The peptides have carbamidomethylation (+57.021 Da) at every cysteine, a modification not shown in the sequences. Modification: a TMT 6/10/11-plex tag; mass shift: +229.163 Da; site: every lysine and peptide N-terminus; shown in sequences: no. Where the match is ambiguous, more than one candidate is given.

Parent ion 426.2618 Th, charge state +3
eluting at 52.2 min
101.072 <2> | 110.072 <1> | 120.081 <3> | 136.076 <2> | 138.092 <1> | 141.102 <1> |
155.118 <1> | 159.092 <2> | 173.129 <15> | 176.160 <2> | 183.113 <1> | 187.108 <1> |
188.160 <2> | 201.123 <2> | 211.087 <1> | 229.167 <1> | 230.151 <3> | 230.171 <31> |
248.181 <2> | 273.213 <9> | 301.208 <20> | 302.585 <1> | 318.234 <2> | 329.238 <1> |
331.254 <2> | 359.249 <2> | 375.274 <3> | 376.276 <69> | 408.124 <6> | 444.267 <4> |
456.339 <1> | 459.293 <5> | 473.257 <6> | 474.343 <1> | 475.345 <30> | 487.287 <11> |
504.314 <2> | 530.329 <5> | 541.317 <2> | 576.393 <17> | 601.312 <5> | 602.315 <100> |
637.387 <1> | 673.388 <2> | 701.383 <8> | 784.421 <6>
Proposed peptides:
1. AWDVTVK | 0.99
Elemental formula: C54[13C]8H99N11[15N]2O15; Calculated monoisotopic mass: 1275.7593 Da; Precursor mass error: +3.4 ppm; Share of listed intensity explained: 83%; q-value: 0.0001; Observed mass: 1275.764 Da
Labelled peaks: y1 = 376.276, y2 = 475.345, y3 = 576.393, b1 = 301.208, b2 = 487.287, b3 = 602.315, b4 = 701.383, y1-NH3 = 359.249, b5-H2O = 784.421, a1 = 273.213, a2 = 459.293, a4 = 673.388, internal VT-CO = 173.129, internal VT-H2O = 183.113, internal VT = 201.123, imm. W = 159.092, tag ion = 230.171

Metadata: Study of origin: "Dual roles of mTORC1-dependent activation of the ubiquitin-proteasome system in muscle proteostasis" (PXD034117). The sample was obtained from Mus musculus. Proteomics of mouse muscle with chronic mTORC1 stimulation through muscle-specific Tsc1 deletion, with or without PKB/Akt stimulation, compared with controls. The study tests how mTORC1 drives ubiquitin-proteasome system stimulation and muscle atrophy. Enzyme: trypsin. Spectra from Q Exactive HF.